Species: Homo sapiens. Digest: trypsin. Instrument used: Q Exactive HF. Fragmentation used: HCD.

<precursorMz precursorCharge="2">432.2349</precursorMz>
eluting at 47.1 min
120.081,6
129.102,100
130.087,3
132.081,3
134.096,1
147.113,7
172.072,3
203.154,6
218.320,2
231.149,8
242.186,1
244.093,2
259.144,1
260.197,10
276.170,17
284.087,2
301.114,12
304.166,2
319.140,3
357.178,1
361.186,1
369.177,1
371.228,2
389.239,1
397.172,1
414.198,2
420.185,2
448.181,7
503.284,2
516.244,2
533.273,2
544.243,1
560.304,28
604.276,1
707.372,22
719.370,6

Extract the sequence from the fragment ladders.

Precursor m/z 432.2349, charge 2+, neutral mass 862.455 Da.

The y series goes from the C-terminus, and its starting value is water plus a proton (19.018):
y1 147.113: +128.095 = K
y2 260.197: +113.084 = L/I
y3 389.239: +129.042 = E
y4 503.284: +114.045 = N
y5 560.304: +57.020 = G
y6 707.372: +147.068 = F
From the last y ion to the whole peptide (MH+): 156.09 = V with the terminal +57.02

Series: b; read from: N-terminus; start: a proton (1.007):
b2 304.166: +303.159 = tentatively F + R, order unknown
b3 361.186: +57.020 = G
b5 604.276: +243.090 = tentatively D + Q, or E + N, or G + W, order unknown
Final b -> MH+ less water: 241.18 = tentatively K + L/I, order unknown

Assigned peptide [Carbamidomethyl]-VFGNEIK, theoretical mass 862.455 Da. The steps do not tell L from I, so the letters chosen there are not shown by the ladders.

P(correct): 90%
Annotation: 129.102 = a1, 560.304 = y5, 707.372 = y6, 276.170 = a2, 301.114 = int GNE, 260.197 = y2, 147.113 = y1, 448.181 = int FGNE, 120.081 = imm(F), 130.087 = y1-NH3, 172.072 = int GN, 319.140 = int FGN, 244.093 = int NE, 304.166 = b2, 414.198 = int GNEI, 503.284 = y4, 371.228 = y3-H2O, 604.276 = b5, 389.239 = y3, 242.186 = y2-H2O, 357.178 = int NEI, 361.186 = b3